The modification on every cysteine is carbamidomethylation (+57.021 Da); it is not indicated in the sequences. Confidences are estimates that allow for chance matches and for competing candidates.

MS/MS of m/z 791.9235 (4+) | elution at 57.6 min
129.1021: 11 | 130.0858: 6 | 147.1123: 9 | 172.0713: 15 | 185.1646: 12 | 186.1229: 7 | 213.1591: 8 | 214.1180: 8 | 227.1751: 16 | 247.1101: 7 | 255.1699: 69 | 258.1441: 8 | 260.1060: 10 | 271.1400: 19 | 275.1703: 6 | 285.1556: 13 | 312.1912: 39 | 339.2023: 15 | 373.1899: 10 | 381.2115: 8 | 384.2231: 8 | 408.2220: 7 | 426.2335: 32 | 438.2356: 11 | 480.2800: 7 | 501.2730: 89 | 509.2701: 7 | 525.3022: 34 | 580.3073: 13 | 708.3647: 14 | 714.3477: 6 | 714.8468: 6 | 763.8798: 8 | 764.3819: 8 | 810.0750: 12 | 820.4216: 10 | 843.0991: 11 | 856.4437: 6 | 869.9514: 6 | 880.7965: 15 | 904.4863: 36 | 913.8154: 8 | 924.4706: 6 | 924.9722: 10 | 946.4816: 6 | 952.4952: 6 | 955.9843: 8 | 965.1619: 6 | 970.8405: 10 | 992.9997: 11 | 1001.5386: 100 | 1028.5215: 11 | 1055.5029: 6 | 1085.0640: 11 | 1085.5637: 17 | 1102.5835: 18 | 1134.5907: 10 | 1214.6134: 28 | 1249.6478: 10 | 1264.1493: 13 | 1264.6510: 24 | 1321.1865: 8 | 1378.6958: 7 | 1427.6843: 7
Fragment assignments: y1-18 (129.1021) | y1-17 (130.0858) | y1 (147.1123) | internal-GN (172.0713) | internal-VL-28 (185.1646) | internal-GK (186.1229) | internal-VL (213.1591) | internal-NV (214.1180) | a2 (227.1751) | b2 (255.1699) | y2-17 (258.1441) | internal-VC (260.1060) | internal-GNV (271.1400) | y2 (275.1703) | internal-LGN (285.1556) | b3 (312.1912) | internal-LVC (373.1899) | internal-LGNV (384.2231) | b4-18 (408.2220) | b4 (426.2335) | y3 (438.2356) | y9^2 (501.2730) | y4 (509.2701) | b5 (525.3022) | y5 (580.3073) | y6 (708.3647) | y21^3 (810.0750) | y22^3 (843.0991) | y23^3 (880.7965) | y8 (904.4863) | y24^3 (913.8154) | y16^2 (924.4706) | y16^2+i (924.9722) | y26^3 (970.8405) | y17^2 (992.9997) | y9 (1001.5386) | y18^2 (1028.5215) | y19^2 (1085.0640) | y10-17 (1085.5637) | y10 (1102.5835) | y20^2 (1134.5907) | y21^2 (1214.6134) | y11 (1249.6478) | y22^2 (1264.1493) | y22^2+i (1264.6510) | y12 (1378.6958)
Plausible peptides:
#1 (fo)-LLGNVLVCVLAHHFGKEFTPPVQAAYQK 85%
#2 anything else 15%
Mods: formylation on the N-terminus
Molecular formula: C147H226N38O38S
Mass error: +0.3 ppm
Matched intensity: 86%
Cleavages seen: 22 of 27
Protein match: Hemoglobin subunit beta (HBB, P68871)
Position in protein: 106-133

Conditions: The sample under study is from Homo sapiens. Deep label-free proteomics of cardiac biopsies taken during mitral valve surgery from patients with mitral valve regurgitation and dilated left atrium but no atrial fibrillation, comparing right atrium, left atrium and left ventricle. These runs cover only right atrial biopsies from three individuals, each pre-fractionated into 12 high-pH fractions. Sample conditions: material: right atrium biopsy; clinical group: mitral valve regurgitation; fraction: 8. Protease for the digest: trypsin. MS2 spectra: HCD, acquired on Q Exactive.